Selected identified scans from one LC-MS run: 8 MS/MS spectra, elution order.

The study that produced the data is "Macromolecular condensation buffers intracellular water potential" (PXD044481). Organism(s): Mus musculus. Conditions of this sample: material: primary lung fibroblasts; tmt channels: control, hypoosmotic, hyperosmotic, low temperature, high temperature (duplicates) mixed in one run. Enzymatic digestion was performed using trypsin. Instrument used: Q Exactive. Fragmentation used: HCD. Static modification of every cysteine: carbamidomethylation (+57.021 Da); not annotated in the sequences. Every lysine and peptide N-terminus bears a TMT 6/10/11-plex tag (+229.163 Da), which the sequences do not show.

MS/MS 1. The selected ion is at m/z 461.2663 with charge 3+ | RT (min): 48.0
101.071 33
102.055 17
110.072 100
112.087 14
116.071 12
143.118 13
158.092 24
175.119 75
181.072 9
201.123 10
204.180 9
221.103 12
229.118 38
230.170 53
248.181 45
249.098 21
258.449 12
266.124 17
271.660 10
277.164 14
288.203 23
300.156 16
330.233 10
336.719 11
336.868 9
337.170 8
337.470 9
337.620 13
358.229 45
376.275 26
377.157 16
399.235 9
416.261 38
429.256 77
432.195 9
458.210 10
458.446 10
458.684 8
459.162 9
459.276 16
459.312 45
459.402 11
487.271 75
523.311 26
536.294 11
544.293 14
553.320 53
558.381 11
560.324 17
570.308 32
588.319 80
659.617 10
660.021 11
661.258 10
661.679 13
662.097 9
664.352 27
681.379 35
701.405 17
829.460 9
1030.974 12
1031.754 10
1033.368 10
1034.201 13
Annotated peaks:
175.119 y_1 +R
288.203 y_2 +L
416.261 y_3 +Q
553.320 y_4 +H
277.164 y_4^2
681.379 y_5 +Q
358.229 b_1 +Q
487.271 b_2 +E
588.319 b_3 +T
701.405 b_4 +I
829.460 b_5 +Q
158.092 y_1-17
399.235 y_3-17
536.294 y_4-17
664.352 y_5-17
570.308 b_3-18
330.233 a_1
459.276 a_2
560.324 a_3
266.124 QH internal
101.071 Imm-Q
102.055 Imm-E
110.072 Imm-H
112.087 Imm-R-17
230.170 intact tag
Putative IDs:
1. QETIQHQLR, 90%

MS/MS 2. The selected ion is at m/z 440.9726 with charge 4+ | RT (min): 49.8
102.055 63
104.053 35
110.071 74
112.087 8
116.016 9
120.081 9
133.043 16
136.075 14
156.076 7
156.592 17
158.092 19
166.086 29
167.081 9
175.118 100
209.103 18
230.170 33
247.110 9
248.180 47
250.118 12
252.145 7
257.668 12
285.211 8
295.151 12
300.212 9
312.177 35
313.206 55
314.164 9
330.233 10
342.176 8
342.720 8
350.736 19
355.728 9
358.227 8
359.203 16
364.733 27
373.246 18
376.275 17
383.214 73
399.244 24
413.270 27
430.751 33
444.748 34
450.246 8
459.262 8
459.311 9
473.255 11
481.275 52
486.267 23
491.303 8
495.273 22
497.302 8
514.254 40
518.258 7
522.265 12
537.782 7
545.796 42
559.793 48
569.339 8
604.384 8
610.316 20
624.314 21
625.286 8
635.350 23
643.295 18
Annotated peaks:
175.118 y_1 +R
312.177 y_2 +H
156.592 y_2^2
383.214 y_3 +A
514.254 y_4 +M
643.295 y_5 +E
257.668 b_2^2 +RQ
364.733 b_4^2 +LT
444.748 b_5^2 +C
495.273 b_6^2 +T
559.793 b_7^2 +E
624.314 b_8^2 +E
158.092 y_1-17
295.151 y_2-17
625.286 y_5-18
497.302 b_2-17
355.728 b_4-18^2
486.267 b_6-18^2
209.103 AH internal
102.055 Imm-E
104.053 Imm-M
110.071 Imm-H
112.087 Imm-R-17
133.043 Imm-C(cam)
230.170 intact tag
Putative IDs:
1. RQLTCTEEMAHR, 98%

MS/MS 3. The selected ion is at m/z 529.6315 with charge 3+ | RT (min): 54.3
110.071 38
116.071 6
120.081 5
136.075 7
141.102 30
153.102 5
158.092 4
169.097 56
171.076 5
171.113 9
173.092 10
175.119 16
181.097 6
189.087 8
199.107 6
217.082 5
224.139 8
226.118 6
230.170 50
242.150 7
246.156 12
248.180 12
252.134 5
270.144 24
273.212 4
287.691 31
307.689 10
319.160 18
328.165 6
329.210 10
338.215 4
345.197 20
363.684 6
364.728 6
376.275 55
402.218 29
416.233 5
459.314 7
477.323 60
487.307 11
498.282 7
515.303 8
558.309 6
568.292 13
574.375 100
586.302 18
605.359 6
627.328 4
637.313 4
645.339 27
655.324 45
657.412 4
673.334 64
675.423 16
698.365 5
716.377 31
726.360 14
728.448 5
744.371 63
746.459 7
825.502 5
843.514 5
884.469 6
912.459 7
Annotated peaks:
376.275 y_1 +K
477.323 y_2 +T
574.375 y_3 +P
287.691 y_3^2
675.423 y_4 +T
338.215 y_4^2
746.459 y_5 +A
843.514 y_6 +P
345.197 b_1 +D
402.218 b_2 +G
586.302 b_4 +PS
673.334 b_5 +S
744.371 b_6 +A
912.459 b_8 +PA
459.314 y_2-18
657.412 y_4-18
329.210 y_4-18^2
728.448 y_5-18
364.728 y_5-18^2
825.502 y_6-18
568.292 b_4-18
655.324 b_5-18
726.360 b_6-18
558.309 a_4
645.339 a_5
716.377 a_6
884.469 a_8
141.102 AP-28 internal
169.097 AP internal
171.113 TP-28 internal
173.092 AT internal
181.097 TP-18 internal
199.107 TP internal
252.134 PAT-18 internal
270.144 PAT internal
230.170 intact tag
Putative IDs:
1. DGPSSAPATPTK, 99%

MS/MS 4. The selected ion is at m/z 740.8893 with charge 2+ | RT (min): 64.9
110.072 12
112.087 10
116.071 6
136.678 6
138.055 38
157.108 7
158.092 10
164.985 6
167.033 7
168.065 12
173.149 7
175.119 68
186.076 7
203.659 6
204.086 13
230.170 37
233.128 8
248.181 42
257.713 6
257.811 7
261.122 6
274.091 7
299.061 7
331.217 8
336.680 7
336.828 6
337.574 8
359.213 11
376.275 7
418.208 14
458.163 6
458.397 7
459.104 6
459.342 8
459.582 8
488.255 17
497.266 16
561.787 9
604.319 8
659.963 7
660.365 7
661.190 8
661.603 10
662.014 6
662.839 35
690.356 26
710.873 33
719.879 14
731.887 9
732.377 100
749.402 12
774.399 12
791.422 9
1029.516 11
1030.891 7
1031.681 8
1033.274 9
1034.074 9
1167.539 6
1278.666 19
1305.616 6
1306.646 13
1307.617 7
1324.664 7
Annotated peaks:
175.119 y_1 +R
690.356 y_6
497.266 y_8^2 +FR
561.787 y_9^2 +E
359.213 b_1 +E
488.255 b_2 +E
791.422 b_4 +FR
157.108 y_1-18
158.092 y_1-17
418.208 y_3-17
336.680 y_6-18^2
774.399 b_4-17
1029.516 b_7-17
331.217 a_1
731.887 prec-18^2
732.377 prec-17^2
112.087 Imm-R-17
230.170 intact tag
Putative IDs:
1. EEFRPSAPYR, 90%

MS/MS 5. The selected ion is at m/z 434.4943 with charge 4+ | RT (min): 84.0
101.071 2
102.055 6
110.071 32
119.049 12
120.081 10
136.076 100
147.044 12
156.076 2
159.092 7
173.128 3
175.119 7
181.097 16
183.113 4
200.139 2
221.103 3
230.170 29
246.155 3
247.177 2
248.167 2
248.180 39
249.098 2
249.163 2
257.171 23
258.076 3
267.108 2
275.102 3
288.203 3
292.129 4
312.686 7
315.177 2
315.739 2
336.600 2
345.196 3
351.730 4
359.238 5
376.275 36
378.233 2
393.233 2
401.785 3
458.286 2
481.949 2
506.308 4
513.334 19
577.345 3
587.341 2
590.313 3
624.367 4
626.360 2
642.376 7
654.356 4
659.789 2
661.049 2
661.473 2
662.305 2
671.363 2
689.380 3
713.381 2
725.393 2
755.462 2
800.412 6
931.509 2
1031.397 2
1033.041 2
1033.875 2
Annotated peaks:
376.275 y_1 +K
513.334 y_2 +H
257.171 y_2^2
642.376 y_3 +E
755.462 y_4 +L
378.233 y_4^2
393.233 b_1 +Y
624.367 y_3-18
312.686 y_3-18^2
689.380 b_4-18
249.098 EH-18 internal
267.108 EH internal
101.071 Imm-Q
102.055 Imm-E
110.071 Imm-H
136.076 Imm-Y
159.092 Imm-W
230.170 intact tag
Putative IDs:
1. YQVSWSLEHK, 98%

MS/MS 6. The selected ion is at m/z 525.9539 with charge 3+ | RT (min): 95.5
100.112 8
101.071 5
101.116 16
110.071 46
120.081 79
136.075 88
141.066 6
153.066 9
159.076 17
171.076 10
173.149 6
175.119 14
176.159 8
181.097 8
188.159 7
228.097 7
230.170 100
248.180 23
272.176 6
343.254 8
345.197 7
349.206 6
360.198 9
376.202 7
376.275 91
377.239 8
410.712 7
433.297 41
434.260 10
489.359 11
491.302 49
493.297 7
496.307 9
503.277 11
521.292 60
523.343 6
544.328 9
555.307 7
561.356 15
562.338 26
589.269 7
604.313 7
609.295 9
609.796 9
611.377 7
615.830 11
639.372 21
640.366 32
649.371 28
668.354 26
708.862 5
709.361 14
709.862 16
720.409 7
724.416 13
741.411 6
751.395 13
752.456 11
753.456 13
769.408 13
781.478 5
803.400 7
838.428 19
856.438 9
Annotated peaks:
376.275 y_1 +K
491.302 y_2 +D
562.338 y_3 +A
649.371 y_4 +S
720.409 y_5 +A
377.239 b_1 +F
434.260 b_2 +G
521.292 b_3 +S
668.354 b_4 +F
769.408 b_5 +T
856.438 b_6 +S
544.328 y_3-18
503.277 b_3-18
751.395 b_5-18
838.428 b_6-18
493.297 a_3
640.366 a_4
741.411 a_5
120.081 Imm-F
230.170 intact tag
Putative IDs:
1. FGSFTSASADK, 99%

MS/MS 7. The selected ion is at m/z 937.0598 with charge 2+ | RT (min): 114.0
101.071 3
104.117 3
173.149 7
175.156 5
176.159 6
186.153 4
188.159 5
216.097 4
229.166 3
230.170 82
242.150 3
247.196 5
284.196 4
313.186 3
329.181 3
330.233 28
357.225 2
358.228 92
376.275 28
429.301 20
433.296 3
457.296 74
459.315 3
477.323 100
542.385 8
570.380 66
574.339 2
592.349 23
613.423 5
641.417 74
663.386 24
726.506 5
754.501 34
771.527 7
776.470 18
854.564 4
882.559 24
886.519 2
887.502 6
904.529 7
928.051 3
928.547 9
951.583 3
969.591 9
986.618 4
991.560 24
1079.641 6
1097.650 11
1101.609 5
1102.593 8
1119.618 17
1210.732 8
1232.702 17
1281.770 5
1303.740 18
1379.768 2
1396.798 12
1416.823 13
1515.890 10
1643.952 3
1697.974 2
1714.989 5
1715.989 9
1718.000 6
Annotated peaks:
376.275 y_1 +K
477.323 y_2 +T
592.349 y_3 +D
663.386 y_4 +A
776.470 y_5 +L
904.529 y_6 +Q
991.560 y_7 +S
1119.618 y_8 +Q
1232.702 y_9 +L
1303.740 y_10 +A
1416.823 y_11 +L
1515.890 y_12 +V
358.228 b_1 +Q
457.296 b_2 +V
570.380 b_3 +L
641.417 b_4 +A
754.501 b_5 +L
882.559 b_6 +Q
969.591 b_7 +S
1097.650 b_8 +Q
1210.732 b_9 +L
1281.770 b_10 +A
1396.798 b_11 +D
459.315 y_2-18
574.339 y_3-18
886.519 y_6-18
887.502 y_6-17
1101.609 y_8-18
1102.593 y_8-17
951.583 b_7-18
1079.641 b_8-18
1379.768 b_11-17
330.233 a_1
429.301 a_2
542.385 a_3
613.423 a_4
726.506 a_5
854.564 a_6
928.051 prec-18^2
928.547 prec-17^2
216.097 QS internal
242.150 LQ internal
284.196 VLA internal
313.186 ALQ internal
329.181 LQS internal
101.071 Imm-Q
230.170 intact tag
Putative IDs:
1. QVLALQSQLADTK, 99%

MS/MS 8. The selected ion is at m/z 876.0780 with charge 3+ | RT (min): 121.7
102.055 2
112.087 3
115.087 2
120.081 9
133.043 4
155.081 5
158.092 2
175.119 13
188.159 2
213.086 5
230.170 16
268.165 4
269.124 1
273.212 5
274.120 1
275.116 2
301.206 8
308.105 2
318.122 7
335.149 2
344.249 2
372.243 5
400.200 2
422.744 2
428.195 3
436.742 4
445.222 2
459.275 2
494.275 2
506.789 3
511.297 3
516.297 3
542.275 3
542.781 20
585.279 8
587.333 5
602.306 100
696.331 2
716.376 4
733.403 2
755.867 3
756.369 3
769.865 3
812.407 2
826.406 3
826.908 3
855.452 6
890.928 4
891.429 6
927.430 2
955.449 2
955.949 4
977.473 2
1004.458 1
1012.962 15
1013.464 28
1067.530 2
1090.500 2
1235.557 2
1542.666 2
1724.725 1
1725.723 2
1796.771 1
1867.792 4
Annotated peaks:
175.119 y_1 +R
335.149 y_2 +C
602.306 y_5 +PGL
1542.666 y_12
301.206 b_1 +A
372.243 b_2 +A
459.275 b_3 +S
516.297 b_4 +G
587.333 b_5 +A
716.376 b_6 +E
436.742 b_7^2 +R
542.781 b_9^2 +PD
696.331 b_11^2 +FC
769.865 b_12^2 +F
826.406 b_13^2 +L
890.928 b_14^2 +E
955.449 b_15^2 +E
1012.962 b_16^2 +D
158.092 y_1-17
318.122 y_2-17
585.279 y_5-17
855.452 b_7-17
1067.530 b_9-17
1004.458 b_16-17^2
273.212 a_1
344.249 a_2
155.081 PG internal
213.086 PD internal
268.165 PGL internal
274.120 LC internal
308.105 FC internal
428.195 PGLC internal
102.055 Imm-E
112.087 Imm-R-17
120.081 Imm-F
133.043 Imm-C(cam)
230.170 intact tag
826.908 b_13^2 M+1
891.429 b_14^2 M+1
955.949 b_15^2 M+1
1013.464 b_16^2 M+1
Putative IDs:
1. AASGAERPDFCFLEEDPGLCR, 99%